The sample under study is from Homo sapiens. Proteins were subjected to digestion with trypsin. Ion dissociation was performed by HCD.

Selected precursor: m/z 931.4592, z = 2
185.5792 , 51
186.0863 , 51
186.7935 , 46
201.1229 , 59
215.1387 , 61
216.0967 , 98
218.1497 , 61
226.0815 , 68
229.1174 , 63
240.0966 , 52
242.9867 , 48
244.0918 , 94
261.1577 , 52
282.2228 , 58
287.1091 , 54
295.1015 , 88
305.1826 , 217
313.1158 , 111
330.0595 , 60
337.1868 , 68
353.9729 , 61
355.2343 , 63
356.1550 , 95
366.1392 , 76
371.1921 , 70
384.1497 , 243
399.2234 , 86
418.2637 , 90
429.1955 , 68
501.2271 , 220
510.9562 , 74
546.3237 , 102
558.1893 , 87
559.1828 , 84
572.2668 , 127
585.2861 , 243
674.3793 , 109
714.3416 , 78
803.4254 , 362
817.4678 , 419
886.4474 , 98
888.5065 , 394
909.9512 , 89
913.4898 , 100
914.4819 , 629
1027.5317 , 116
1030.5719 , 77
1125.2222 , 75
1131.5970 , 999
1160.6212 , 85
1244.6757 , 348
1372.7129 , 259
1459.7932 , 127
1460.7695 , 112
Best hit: ENSASQ[Deamidated]ISQLEQQLSAK
Estimated confidence: 70%
Alternatives: ENSASQISQLEQQLSAK via the M+1 peak 30%
Taxon: Homo sapiens
Precursor neutral mass: 1860.904 Da
Assignments (first sequence): 201.1229: y2-NH3; 216.0967: a2; 218.1497: y2; 226.0815: b2-H2O; 244.0918: b2; 305.1826: y3; 313.1158: b3-H2O; 371.1921: int QLE; 384.1497: b4-H2O; 418.2637: y4; 546.3237: y5; 674.3793: y6; 803.4254: y7; 1027.5317: y9-NH3; 1131.5970: y10; 1244.6757: y11; 1460.7695: y13